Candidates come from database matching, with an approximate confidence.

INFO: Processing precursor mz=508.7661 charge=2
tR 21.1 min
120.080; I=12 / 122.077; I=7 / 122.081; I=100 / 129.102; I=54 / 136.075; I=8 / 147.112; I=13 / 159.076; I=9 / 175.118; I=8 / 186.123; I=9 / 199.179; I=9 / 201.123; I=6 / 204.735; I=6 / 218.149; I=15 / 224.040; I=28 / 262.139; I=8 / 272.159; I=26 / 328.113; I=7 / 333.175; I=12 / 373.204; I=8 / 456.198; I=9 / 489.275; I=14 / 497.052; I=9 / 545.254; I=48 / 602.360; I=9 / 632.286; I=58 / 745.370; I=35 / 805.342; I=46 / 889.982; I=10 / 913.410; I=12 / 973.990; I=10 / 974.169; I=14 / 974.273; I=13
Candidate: TGLLSPDDAK
How sure: 99%
Modified residues: none
Monoisotopic mass: 1015.5186 Da
Matched intensity: 45%
Bonds covered: 7 of 9
Protein: Uncharacterized protein (SS50377_17737, V6LPP6)
What each peak is: y1+ 147.11, y2+ 218.15, y3+ 333.18, y5+ 545.25, y6+ 632.29, y7+ 745.37, b2+ 159.08, b3+ 272.16, y1-H2O+ 129.10, y2-NH3+ 201.12, int(PDD) 328.11

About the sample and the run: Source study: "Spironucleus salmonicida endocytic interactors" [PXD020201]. The sample was prepared from Spironucleus salmonicida. Sample conditions: extract: native anti-HA co-immunoprecipitation eluate. The digesting enzyme was trypsin. For these measurements the instrument was Orbitrap Fusion Lumos.